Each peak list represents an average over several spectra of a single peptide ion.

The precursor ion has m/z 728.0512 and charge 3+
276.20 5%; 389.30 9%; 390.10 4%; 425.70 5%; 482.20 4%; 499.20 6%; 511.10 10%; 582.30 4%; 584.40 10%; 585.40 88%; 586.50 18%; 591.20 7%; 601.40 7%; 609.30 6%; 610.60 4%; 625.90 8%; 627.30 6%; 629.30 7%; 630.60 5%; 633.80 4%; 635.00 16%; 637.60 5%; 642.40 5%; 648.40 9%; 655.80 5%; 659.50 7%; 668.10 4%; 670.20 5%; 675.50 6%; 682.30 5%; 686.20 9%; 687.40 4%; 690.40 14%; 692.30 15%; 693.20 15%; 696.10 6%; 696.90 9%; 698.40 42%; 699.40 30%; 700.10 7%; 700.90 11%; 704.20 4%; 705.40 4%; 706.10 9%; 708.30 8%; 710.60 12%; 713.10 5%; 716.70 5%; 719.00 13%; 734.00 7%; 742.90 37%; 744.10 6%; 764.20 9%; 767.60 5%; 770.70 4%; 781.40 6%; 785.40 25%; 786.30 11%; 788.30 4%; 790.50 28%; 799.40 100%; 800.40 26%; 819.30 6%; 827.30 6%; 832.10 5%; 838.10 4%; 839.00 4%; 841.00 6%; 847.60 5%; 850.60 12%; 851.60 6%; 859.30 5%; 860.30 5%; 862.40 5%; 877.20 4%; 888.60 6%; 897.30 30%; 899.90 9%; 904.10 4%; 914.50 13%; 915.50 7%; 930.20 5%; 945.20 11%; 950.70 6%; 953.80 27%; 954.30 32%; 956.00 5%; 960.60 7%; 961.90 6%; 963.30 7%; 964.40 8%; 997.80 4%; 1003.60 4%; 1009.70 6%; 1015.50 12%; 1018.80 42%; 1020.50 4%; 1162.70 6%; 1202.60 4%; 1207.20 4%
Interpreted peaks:
- 276.20: y2
- 389.30: y3
- 482.20: b10^2+
- 511.10: b11^2+
- 584.40: b12^2+
- 585.40: y5
- 586.50: y5 iso1
- 591.20: b6-18
- 609.30: b6
- 635.00: b13^2+
- 690.40: b14-18^2+
- 698.40: y6
- 742.90: b15^2+
- 785.40: y7
- 786.30: y7 iso1
- 790.50: b16-18^2+
- 799.40: b16^2+
- 897.30: b18^2+
- 914.50: y8
- 915.50: y8 iso1
- 945.20: b19-18^2+
- 954.30: b19^2+
- 1015.50: y9
- 1018.80: b20^2+
- 1020.50: b11
- 1162.70: y10
ID: HEAAEALGALGFTESLPVLEK
ID confidence: 99%
Chemical formula: C98H156N24O32; Explained intensity: 52%; Protein match: Deoxyhypusine hydroxylase (lia1, Q9P6K9); Location: 98-118; Species: Schizosaccharomyces pombe

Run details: The biological material was derived from Schizosaccharomyces pombe. Fragmentation used: CID. Expect fragment mass errors of up to 0.5 m/z.